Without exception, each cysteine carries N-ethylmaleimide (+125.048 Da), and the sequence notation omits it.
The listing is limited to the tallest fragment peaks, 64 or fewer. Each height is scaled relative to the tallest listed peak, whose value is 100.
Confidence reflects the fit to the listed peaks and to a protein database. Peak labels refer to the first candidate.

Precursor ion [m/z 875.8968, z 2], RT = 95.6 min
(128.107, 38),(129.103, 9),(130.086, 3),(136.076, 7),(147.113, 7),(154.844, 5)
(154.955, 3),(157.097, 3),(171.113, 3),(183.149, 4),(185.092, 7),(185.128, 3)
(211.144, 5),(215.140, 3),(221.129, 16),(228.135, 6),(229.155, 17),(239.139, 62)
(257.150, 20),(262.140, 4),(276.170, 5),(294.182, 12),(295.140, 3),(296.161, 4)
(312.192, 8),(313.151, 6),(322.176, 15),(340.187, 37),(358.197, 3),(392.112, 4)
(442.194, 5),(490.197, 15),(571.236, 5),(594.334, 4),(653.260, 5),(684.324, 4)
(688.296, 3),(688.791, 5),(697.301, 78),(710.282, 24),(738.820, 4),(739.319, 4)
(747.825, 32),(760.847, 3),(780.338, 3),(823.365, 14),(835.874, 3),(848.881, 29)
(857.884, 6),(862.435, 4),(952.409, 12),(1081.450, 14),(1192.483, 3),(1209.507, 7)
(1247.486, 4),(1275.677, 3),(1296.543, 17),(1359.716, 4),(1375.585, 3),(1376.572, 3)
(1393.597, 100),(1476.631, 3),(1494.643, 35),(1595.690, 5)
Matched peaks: y1 +K (147.113); y2 +D (262.140); y3 +C (490.197); y4 +Y (653.260); y5 +G (710.282); y6 +L (823.365); y7 +E (952.409); y8 +E (1081.450); y9 +Q (1209.507); y10 +S (1296.543); y11 +P (1393.597); y11 2+ (697.301); y12 +T (1494.643); y12 2+ (747.825); y13 +T (1595.690); b2 +(+42.01)-IT (257.150); b3 +T (358.197); y1-H2O (129.103); y1-NH3 (130.086); y9-NH3 (1192.483); y11-H2O (1375.585); y11-NH3 (1376.572); y11-H2O 2+ (688.296); y11-NH3 2+ (688.791); y12-H2O (1476.631); y12-H2O 2+ (738.820); y12-NH3 2+ (739.319); b2-H2O (239.139); b3-H2O (340.187); a1 (128.107); a2 (229.155); internal PS-CO (157.097); internal LG (171.113); internal PS (185.092); internal PSQ-H2O (295.140); internal PSQ (313.151); internal PSQE (442.194); internal PSQEE (571.236); internal PSQEEL (684.324); imm. Y (136.076)
What it could be:
1. (+42.01)-ITTPSQEELGYCDK 85%
Mods: acetylation on the N-terminus
Source protein: T-complex protein 1 subunit theta (CCT8, Q7K3J0)
Location: 336-349
Species: Drosophila melanogaster
Neutral mass: 1749.779 Da

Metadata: The biological source of the sample is Drosophila melanogaster. Sample details: strain: S2R+; material: cells; silac mix: Hakai knockdown (heavy) vs lacZ control knockdown (light), forward. The digesting enzyme was trypsin. Which instrument and fragmentation? Q Exactive Plus and HCD.